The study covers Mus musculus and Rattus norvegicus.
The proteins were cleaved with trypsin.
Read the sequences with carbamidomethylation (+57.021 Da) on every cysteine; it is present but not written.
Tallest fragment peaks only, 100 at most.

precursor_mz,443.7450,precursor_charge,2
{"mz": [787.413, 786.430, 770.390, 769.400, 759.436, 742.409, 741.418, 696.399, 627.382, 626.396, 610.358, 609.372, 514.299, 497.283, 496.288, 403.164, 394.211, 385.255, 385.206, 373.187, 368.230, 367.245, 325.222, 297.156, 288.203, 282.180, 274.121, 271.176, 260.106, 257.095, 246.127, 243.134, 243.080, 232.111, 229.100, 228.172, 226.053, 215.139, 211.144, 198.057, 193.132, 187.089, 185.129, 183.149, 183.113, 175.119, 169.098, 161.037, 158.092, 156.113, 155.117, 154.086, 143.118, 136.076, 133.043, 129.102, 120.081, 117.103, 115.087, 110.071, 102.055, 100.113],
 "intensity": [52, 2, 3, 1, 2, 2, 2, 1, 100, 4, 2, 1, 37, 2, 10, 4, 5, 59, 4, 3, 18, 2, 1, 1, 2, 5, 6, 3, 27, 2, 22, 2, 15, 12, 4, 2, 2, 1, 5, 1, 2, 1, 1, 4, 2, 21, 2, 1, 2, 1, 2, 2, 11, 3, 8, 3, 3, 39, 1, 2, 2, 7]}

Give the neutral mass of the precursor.
The expression (m/z − 1.00728) × 2 evaluates to 885.475 Da.

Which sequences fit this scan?
VCLQ[Deamidated]PIR
Certainty: 99%

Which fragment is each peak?
627.382 -> y5, 385.255 -> y3, 787.413 -> y6, 514.299 -> y4, 260.106 -> b2, 246.127 -> internal CL-CO, 175.119 -> y1, 368.230 -> y3-NH3, 232.111 -> a2, 496.288 -> y4-H2O, 133.043 -> immonium C(cam), 274.121 -> internal CL, 211.144 -> internal PI, 394.211 -> y6++, 183.149 -> internal PI-CO, 403.164 -> internal CLQ[Deamidated], 770.390 -> y6-NH3, 373.187 -> b3, 271.176 -> y2-NH3, 158.092 -> y1-NH3, 288.203 -> y2, 243.134 -> internal LQ[Deamidated], 610.358 -> y5-NH3, 367.245 -> y3-H2O, 215.139 -> internal LQ[Deamidated]-CO

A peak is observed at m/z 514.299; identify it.
The peak at m/z 514.299 is assigned to y4, which represents the last 4 residues (QPIR), charge 1+.

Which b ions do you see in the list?
b2 and b3.